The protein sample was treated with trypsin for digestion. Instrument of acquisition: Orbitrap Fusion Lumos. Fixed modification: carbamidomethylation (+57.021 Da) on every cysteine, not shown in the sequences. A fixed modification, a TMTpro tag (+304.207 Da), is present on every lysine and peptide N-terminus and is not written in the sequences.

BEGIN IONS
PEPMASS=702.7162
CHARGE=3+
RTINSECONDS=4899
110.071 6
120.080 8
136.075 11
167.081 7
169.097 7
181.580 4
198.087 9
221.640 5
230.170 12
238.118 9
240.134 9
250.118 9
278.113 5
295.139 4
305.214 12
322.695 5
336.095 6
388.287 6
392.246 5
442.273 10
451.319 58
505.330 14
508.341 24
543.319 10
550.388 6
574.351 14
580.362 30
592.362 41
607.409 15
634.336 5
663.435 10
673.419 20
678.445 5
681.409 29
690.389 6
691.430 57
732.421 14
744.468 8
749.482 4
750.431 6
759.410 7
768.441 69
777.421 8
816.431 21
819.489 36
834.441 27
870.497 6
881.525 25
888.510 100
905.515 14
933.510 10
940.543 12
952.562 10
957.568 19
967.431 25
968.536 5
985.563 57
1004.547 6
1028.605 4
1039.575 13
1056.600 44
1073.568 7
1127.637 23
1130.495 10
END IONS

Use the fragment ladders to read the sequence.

The neutral mass calculated from the precursor m/z 702.7162 and charge 3+ is 2105.127 Da.

y-ion ladder, read starting at the C-terminus, from H2O plus a proton (19.018):
y1 451.319: +432.301 = K(+304.21)
y2 580.362: +129.043 = E
y3 681.409: +101.047 = T
y4 768.441: +87.032 = S
y5 881.525: +113.084 = L/I
y6 952.562: +71.037 = A
Last y ion to whole peptide (MH+): 1153.57 = a gap that this step does not resolve

b ladder as read from the N-terminus, with a proton (1.007) as the base:
b1 392.246: +391.239 = S with the terminal +304.21
b2 505.330: +113.084 = L/I
b3 592.362: +87.032 = S
b4 691.430: +99.068 = V
b5 819.489: +128.059 = Q

b 819.489 plus y 952.562 differs from the neutral mass plus two protons by 335.09 = a gap that this step does not resolve

Reading, N- to C-terminus: SLSVQ{335.09}ALSTEK (unresolved stretches are given as masses). L stands for leucine or isoleucine, which have the same mass.

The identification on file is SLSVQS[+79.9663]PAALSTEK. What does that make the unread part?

The gap of 335.09 is S[+79.9663]PA, calculated 335.088.
Total: 2105.127 Da calculated, 2105.127 Da from the precursor.

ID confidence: near certain
Annotation: 888.510 -> b6-H3PO4+, 768.441 -> y4+, 451.319 -> y1+, 691.430 -> b4+, 985.563 -> b7-H3PO4+, 1056.600 -> b8-H3PO4+, 592.362 -> b3+, 819.489 -> b5+, 580.362 -> y2+, 681.409 -> y3+, 881.525 -> y5+, 1127.637 -> b9-H3PO4+, 673.419 -> b4-H2O+, 574.351 -> b3-H2O+, 505.330 -> b2+, 305.214 -> tag ion, 952.562 -> y6+, 663.435 -> a4+, 240.134 -> int(PAA), 169.097 -> int(PA), 336.095 -> int(S[+79.9663]PA), 750.431 -> y4-H2O+, 392.246 -> b1+